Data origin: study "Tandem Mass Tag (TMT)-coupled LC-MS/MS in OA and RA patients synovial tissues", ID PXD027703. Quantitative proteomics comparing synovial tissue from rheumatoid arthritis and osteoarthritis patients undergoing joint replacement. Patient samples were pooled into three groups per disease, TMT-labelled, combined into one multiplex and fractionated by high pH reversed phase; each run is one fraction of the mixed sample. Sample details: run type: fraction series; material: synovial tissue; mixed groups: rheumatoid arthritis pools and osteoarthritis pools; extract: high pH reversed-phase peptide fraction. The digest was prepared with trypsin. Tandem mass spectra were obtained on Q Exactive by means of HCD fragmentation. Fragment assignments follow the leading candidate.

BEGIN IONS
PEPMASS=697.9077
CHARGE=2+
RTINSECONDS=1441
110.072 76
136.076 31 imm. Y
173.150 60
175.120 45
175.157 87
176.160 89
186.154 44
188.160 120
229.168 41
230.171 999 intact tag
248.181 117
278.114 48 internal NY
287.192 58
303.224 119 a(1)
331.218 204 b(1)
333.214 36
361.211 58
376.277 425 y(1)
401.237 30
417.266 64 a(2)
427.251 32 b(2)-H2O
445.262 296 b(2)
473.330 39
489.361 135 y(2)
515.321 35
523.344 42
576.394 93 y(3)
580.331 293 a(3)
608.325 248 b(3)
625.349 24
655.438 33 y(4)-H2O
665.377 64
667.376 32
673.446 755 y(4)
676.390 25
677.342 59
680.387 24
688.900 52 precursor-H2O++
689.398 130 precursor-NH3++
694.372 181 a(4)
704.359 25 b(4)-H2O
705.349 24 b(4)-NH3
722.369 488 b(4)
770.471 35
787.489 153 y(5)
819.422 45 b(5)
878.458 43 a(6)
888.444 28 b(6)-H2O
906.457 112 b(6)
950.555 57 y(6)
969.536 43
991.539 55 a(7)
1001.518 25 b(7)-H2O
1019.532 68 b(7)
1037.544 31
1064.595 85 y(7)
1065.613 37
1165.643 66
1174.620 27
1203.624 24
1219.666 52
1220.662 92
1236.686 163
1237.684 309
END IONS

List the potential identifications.
- [+229.1629]-TNYNPSLK[+229.1629] | almost certain